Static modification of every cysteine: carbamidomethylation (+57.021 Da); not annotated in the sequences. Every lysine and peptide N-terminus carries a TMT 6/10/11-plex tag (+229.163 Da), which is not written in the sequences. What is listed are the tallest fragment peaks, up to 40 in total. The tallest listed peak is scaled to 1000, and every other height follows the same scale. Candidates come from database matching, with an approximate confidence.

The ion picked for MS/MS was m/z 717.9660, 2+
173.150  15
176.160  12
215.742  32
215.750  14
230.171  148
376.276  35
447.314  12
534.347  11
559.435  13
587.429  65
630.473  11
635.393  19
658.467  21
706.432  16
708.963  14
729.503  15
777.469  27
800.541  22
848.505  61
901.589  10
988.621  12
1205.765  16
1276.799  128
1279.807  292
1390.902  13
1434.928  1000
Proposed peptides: {"KAAATSAK": 0.99}
Mods: only the fixed ones; Elemental formula: C55[13C]12H118N13[15N]3O17; Calculated monoisotopic mass: 1433.9174 Da; Precursor error: -0.0 ppm; Bonds covered: 7 of 7; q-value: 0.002; From protein: Nucleolin (NCL, P19338); Location: 55-62; Species: Homo sapiens; Measured neutral mass: 1433.917 Da; Order taken from the database: none
Peak annotations: 376.276 y1, 447.314 y2, 534.347 y3, 635.393 y4, 706.432 y5, 777.469 y6, 848.505 y7, 587.429 b1, 658.467 b2, 729.503 b3, 800.541 b4, 901.589 b5, 988.621 b6, 559.435 a1, 630.473 a2, 708.963 parent-H2O²⁺, 1434.928 parent, 230.171 intact tag

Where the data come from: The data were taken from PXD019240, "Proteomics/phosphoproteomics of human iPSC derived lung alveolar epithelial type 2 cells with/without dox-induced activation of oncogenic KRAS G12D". The sample was sourced from Homo sapiens. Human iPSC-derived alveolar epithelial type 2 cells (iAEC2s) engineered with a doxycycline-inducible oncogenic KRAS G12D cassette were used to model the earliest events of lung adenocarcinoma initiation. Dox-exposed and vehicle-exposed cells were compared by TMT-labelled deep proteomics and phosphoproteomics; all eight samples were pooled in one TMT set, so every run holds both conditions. Tryptic digestion, TMT 10-plex labelling of eight samples, pooling, basic reversed-phase HPLC into 12 fractions; each fraction analysed directly for proteome and after phosphopeptide enrichment; HCD on Q Exactive HF-X; MaxQuant/Andromeda peak lists. Conditions of this sample: strain: iPSC line with NKX2-1 GFP and SFTPC tdTomato reporters; material: iPSC-derived alveolar epithelial type 2 cells; genotype: doxycycline-inducible KRAS G12D in AAVS1; extract: whole proteome; tmt mix: doxycycline vs vehicle. Protease used: trypsin. Instrument of acquisition: Q Exactive HF-X. Processing: isotope clusters collapsed and converted to charge 1; other peaks left as measured.